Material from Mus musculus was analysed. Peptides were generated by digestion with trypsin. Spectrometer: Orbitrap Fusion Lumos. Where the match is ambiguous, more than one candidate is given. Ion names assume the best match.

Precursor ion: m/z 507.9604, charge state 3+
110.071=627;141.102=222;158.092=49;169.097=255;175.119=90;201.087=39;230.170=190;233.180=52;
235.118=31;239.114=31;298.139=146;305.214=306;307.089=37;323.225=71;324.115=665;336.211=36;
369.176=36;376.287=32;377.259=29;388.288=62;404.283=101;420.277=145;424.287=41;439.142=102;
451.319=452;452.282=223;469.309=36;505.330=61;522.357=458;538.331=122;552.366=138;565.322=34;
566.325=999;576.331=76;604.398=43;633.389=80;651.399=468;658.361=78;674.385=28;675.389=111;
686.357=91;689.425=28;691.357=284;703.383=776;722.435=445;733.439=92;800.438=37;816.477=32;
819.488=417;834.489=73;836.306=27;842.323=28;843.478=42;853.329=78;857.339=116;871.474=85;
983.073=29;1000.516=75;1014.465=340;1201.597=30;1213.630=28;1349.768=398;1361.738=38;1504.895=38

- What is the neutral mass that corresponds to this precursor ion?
  The value is 1520.859 Da, the product of (m/z − 1.00728) and 3.

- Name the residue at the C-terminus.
  Lysine, K.

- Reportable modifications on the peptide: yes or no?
  Affirmative: a TMTpro tag on the N-terminus and a TMTpro tag on K8.

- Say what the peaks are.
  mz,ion
451.32,y1 +K[+304.2071]
522.36,y2 +A
651.40,y3 +E
722.44,y4 +A
819.49,y5 +P
452.28,b1 +[+304.2071]-F
566.33,b2 +N
703.38,b3 +H
800.44,b4 +P
871.47,b5 +A
1000.52,b6 +E
505.33,y2-NH3
633.39,y3-H2O
686.36,b3-NH3
424.29,a1
538.33,a2
675.39,a3
843.48,a5
141.10,internal PA-CO
169.10,internal PA
201.09,internal AE
235.12,internal HP
298.14,internal PAE
369.18,internal PAEA
110.07,imm. H
305.21,cleaved tag

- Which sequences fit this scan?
    [+304.2071]-FNHPAEAK[+304.2071], probability 0.99

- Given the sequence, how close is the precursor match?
  Against the calculated m/z of 507.9605, the error is -0.2 ppm.